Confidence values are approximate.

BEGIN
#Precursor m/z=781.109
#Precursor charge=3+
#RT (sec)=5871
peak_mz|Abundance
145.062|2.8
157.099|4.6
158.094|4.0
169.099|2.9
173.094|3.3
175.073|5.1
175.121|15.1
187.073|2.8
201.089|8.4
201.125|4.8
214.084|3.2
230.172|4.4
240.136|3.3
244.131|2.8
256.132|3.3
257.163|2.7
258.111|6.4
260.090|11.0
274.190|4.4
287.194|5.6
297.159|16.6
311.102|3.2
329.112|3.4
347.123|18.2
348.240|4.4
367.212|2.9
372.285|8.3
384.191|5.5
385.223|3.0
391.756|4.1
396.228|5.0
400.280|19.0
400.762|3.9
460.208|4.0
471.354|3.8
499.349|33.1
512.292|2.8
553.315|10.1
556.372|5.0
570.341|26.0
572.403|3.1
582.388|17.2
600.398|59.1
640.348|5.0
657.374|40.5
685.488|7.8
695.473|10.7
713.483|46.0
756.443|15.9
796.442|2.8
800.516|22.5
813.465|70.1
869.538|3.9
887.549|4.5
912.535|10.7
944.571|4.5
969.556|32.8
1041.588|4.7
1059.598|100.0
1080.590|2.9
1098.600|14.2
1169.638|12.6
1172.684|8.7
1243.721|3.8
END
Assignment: (tmt)-GIVTISSGDIAEGVGVSPAQVR (confident, 99%)
Modified residues: a TMT 6/10/11-plex tag on the N-terminus
Elemental formula: C98[13C]4H174N27[15N]O34
Theoretical neutral mass: 2340.2852 Da
Intensity explained: 95%
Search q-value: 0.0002
Stretches of unproven order: P18-Q20
Assigned peaks:
175.121 → y_1+
274.190 → y_2+
570.341 → y_5+
657.374 → y_6+
756.443 → y_7+
813.465 → y_8+
912.535 → y_9+
969.556 → y_10+
1098.600 → y_11+
1169.638 → y_12+
287.194 → b_1+
400.280 → b_2+
499.349 → b_3+
600.398 → b_4+
713.483 → b_5+
800.516 → b_6+
887.549 → b_7+
944.571 → b_8+
1059.598 → b_9+
1172.684 → b_10+
1243.721 → b_11+
158.094 → y_1-NH3+
257.163 → y_2-NH3+
385.223 → y_3-NH3+
553.315 → y_5-NH3+
640.348 → y_6-NH3+
796.442 → y_8-NH3+
1080.590 → y_11-H2O+
582.388 → b_4-H2O+
695.473 → b_5-H2O+
869.538 → b_7-H2O+
1041.588 → b_9-H2O+
372.285 → a_2+
471.354 → a_3+
572.403 → a_4+
685.488 → a_5+
145.062 → internal SG
157.099 → internal GV
169.099 → internal PA
173.094 → internal AE-CO
175.073 → internal SS
187.073 → internal EG
201.089 → internal AE
201.125 → internal VT
244.131 → internal GVS
256.132 → internal SPA
258.111 → internal AEG
260.090 → internal SGD
297.159 → internal PAQ
347.123 → internal SSGD
384.191 → internal SPAQ
396.228 → internal PAQV
230.172 → tag ion

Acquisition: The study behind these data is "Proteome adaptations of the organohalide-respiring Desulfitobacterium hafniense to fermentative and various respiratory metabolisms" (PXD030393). Origin (species): Desulfitobacterium hafniense DCB-2. The sample: strain: DCB-2; material: cells; extract: OFF-Gel peptide fraction; fraction: 01. The digesting enzyme was trypsin. Mass spectrometer Orbitrap Fusion Lumos, fragmentation HCD.